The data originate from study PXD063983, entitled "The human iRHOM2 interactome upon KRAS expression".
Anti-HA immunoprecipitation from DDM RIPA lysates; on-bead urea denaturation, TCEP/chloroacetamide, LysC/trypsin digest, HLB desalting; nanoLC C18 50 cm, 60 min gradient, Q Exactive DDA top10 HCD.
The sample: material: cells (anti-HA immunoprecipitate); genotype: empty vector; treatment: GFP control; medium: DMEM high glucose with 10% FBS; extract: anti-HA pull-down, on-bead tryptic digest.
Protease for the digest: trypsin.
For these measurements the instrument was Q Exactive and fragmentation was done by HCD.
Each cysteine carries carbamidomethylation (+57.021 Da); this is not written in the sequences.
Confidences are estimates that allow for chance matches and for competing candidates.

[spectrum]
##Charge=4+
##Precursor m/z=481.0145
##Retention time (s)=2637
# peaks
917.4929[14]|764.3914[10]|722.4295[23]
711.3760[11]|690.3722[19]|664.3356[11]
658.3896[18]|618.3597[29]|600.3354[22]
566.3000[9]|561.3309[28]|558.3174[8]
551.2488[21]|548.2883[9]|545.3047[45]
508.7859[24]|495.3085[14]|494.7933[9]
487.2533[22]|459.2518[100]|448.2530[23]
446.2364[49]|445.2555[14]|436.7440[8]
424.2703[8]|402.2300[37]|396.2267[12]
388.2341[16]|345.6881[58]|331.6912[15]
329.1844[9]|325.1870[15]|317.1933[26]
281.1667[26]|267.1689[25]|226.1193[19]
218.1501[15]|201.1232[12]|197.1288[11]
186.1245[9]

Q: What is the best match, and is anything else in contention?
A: GRPLHELNVLQLGM(+15.99)EAK
How sure: 99%
Lower-ranked matches: nothing close

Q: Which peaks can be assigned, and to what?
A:
218.1501 → y2
551.2488 → y5
664.3356 → y6
424.2703 → b4
561.3309 → b5
281.1667 → b5^2
690.3722 → b6
345.6881 → b6^2
402.2300 → b7^2
917.4929 → b8
459.2518 → b8^2
508.7859 → b9^2
201.1232 → y2-NH3
329.1844 → y3-H2O
487.2533 → y5-CH4SO
600.3354 → y6-CH4SO